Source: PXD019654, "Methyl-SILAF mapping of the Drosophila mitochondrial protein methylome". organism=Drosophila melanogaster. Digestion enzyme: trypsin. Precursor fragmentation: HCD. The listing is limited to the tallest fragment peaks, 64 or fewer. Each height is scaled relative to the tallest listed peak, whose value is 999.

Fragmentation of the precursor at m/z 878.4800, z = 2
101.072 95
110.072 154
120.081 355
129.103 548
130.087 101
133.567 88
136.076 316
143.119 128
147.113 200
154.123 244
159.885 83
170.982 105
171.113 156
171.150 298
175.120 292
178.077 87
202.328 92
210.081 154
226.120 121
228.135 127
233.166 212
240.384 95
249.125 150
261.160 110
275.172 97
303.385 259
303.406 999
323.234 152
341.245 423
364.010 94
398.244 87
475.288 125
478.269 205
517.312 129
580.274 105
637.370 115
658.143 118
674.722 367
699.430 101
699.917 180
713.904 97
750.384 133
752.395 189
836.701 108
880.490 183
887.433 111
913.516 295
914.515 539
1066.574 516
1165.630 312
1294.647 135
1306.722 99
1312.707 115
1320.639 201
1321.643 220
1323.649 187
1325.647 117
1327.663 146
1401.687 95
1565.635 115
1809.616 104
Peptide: IKDSFVWKDLYSVR (confidence 90%); alternatively KIDSFVWKDLYSVR (confidence 5%)
Chemical formula: C83H126N20O22; Theoretical neutral mass: 1754.9356 Da; Neutral mass: 1754.945 Da
Ion assignments (top candidate):
ion	m/z
y_1	175.120
y_5	637.370
y_6	752.395
y_7	880.490
y_8	1066.574
y_9	1165.630
y_10	1312.707
immonium F	120.081
immonium Y	136.076